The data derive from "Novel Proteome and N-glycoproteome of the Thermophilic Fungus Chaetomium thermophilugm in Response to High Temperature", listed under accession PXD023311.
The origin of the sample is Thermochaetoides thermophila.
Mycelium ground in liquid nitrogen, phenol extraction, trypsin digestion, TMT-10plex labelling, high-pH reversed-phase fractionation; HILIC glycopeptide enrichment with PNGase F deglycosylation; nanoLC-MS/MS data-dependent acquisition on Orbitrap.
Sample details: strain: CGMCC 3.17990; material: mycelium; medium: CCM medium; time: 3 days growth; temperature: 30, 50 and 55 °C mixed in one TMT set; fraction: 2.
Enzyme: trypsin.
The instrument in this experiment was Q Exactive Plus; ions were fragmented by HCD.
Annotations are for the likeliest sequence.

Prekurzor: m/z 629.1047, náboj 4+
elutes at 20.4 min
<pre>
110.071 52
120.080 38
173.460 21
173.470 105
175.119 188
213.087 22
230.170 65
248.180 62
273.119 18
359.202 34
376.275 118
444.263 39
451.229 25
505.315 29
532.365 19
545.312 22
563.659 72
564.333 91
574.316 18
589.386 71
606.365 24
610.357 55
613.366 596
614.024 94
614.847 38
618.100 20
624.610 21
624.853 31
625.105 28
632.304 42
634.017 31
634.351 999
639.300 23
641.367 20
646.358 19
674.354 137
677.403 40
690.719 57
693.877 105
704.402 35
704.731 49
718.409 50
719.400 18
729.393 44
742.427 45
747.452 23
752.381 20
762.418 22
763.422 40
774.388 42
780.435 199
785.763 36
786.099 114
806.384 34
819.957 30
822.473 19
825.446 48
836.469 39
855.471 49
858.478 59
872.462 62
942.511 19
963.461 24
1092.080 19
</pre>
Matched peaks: {"b16+++": 634.351, "y5": 613.366, "b20+++": 780.435, "y1": 175.119, "b4": 674.354, "y13++": 693.877, "y17+++": 614.024, "b8++": 564.333, "b14+++": 563.659, "cleaved tag": 230.170, "b6": 858.478, "y19+++": 690.719, "b12++": 718.409, "b18+++ isotope": 704.731, "y16-NH3++": 855.471, "y7": 825.446, "b14-NH3++": 836.469, "b2": 444.263, "b18+++": 704.402, "p-NH3++++": 624.853, "y15-NH3++": 819.957, "p-NH3++++ isotope": 625.105, "int(PD)": 213.087, "b3": 545.312, "b10++": 641.367, "b16-NH3++": 942.511, "a4": 646.358, "y2-NH3": 273.119}
Leading candidate: (+229.16)-VDTELAIRPGPGPRPDPILDR
Certainty: 0.99
Modifications: a TMT 6/10/11-plex tag on the N-terminus
Chemical formula: C108[13C]4H186N31[15N]O33
Theoretical neutral mass: 2512.3965 Da
Bond coverage: 11 of 20
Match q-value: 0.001
Source protein: C2H2-type domain-containing protein (CTHT_0049900, G0SBD8)
Location: 497-517
Taxon: Chaetomium thermophilum